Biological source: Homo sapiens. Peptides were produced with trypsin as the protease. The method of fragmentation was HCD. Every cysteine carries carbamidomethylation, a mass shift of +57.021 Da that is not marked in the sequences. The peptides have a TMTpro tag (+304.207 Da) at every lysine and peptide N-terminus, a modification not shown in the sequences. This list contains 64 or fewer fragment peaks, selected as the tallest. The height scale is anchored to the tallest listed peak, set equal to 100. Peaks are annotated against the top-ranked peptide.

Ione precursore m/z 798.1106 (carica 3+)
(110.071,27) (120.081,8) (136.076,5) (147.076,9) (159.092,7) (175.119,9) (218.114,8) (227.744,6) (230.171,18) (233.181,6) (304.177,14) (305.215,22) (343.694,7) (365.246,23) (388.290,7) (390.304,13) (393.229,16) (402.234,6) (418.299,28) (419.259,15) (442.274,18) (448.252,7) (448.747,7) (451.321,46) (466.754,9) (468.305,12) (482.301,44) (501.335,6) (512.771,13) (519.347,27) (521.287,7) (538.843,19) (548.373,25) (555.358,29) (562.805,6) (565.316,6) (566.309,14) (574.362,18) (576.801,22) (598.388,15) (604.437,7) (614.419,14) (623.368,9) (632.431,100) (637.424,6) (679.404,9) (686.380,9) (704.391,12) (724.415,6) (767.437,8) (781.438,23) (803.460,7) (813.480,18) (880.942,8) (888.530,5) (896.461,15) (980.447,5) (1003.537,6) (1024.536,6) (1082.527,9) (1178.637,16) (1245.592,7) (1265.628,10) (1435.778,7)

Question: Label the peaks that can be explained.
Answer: y1 +K 451.321, y2 +F 598.388, y4 +SQ 813.480, b1 +H 442.274, b2 +L 555.358, b4 +PD 767.437, b5++ +Q 448.252, b6 +E 1024.536, b6++ 512.771, b7++ +Q 576.801, immonium H 110.071, immonium F 120.081, whole tag 305.215

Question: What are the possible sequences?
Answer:
1. HLPDQEQLNSLSQFK (98%)
Probable co-eluting peptide: ITIPPHLAYGENGTGDK, 3+, precursor 797.78. Ions: b2 519.347, y3 623.368, b3 632.431, y4 724.415, y5 781.438